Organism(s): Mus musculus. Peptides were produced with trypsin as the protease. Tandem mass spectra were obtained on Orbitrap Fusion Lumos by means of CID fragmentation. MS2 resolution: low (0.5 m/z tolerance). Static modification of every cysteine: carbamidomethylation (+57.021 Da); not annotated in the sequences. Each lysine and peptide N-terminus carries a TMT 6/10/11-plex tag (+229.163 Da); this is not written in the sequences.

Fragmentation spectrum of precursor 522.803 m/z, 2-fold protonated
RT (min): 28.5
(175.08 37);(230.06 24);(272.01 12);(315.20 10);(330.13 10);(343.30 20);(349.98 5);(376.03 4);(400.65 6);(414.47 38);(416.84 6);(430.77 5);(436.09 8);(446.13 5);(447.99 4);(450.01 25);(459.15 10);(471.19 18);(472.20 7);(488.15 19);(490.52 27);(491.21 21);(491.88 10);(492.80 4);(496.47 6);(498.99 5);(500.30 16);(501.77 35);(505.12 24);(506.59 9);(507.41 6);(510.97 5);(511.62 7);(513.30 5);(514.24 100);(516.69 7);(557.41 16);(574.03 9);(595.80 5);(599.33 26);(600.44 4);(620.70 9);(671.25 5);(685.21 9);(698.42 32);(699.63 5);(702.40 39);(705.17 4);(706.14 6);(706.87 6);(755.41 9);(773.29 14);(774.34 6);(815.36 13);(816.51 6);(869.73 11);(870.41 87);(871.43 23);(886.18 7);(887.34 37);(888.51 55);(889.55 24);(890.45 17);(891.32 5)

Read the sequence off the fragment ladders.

The uncharged mass of the precursor at m/z 522.803 (2+) is 1043.591 Da.

Start at 19.018 (water plus a proton) and follow the y series from the C-terminus:
y1 175.08: +156.06 = R
y? 446.13: +271.05 = maybe D + R; order not shown
y? 702.40: +256.27 = possibly Q + Q
How far from the last y ion to MH+? 342.20 = L/I with the terminal +229.16

b-ion ladder, read starting at the N-terminus, from a single proton (1.007):
b1 343.30: +342.29 = L/I with the terminal +229.16
b2 471.19: +127.89 = Q
b3 599.33: +128.14 = Q
b4 698.42: +99.09 = V
b5 755.41: +56.99 = G
b6 870.41: +115.00 = D
Last b ion to MH+ minus water: 156.18 = R

The peptide IQQVGDR is the match, with a theoretical mass of 1043.593 Da. The ladders do not distinguish L from I.

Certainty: 99%
Annotation: y1 at 175.08 | y2-H2O at 272.01 | a1 at 315.20 | y3-NH3 at 330.13 | b1 at 343.30 | y4 at 446.13 | b2 at 471.19 | b2 isotope at 472.20 | precursor-H2O^2 at 514.24 | b3 at 599.33 | b3 isotope at 600.44 | b4 at 698.42 | y6 at 702.40 | b5 at 755.41 | b6 at 870.41 | b6 isotope at 871.43